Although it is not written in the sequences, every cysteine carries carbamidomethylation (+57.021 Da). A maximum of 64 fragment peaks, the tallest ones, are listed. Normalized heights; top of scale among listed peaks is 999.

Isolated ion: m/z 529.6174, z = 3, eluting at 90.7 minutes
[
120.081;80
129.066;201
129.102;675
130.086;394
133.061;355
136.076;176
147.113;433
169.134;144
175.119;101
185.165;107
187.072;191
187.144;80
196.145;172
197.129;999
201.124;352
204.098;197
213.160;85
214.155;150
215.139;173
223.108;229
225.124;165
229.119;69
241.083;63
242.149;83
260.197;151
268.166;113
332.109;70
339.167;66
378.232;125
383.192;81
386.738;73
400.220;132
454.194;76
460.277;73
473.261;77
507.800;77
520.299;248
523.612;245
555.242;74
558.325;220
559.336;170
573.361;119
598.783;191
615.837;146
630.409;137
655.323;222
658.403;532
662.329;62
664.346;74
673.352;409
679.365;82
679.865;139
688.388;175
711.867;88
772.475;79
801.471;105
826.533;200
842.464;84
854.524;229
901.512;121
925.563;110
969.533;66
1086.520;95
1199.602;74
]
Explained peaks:
y_1 +K	147.11
y_2 +I	260.20
y_3^2 +L	187.14
y_6 +NRE	772.48
y_6^2	386.74
y_7 +E	901.51
y_8^2 +L	507.80
y_9^2 +T	558.33
y_10^2 +D	615.84
y_11^2 +D	673.35
b_2 +QI	242.15
y_1-H2O	129.10
y_1-NH3	130.09
y_11-H2O^2	664.35
b_2-NH3	225.12
b_3-H2O	339.17
b_4-H2O	454.19
b_5-H2O	555.24
b_10-H2O^2	598.78
b_11-H2O^2	655.32
b_12-H2O^2	711.87
a_2	214.16
precursor-H2O^3	523.61
DDT internal	332.11
Match: QIDDTLENRELIK
Assignment confidence: 0.99
Molecular formula: C67H115N19O25; Explained intensity: 39%; Cleavages seen: 9 of 12; Order not fixed by the main ion series: Q1-I2, N8-E10

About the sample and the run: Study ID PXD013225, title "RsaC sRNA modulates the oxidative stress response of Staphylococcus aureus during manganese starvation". The sample is from Staphylococcus aureus. Sample details: material: cytoplasmic proteins; method: label-free nanoLC-MS/MS. The digestion used trypsin.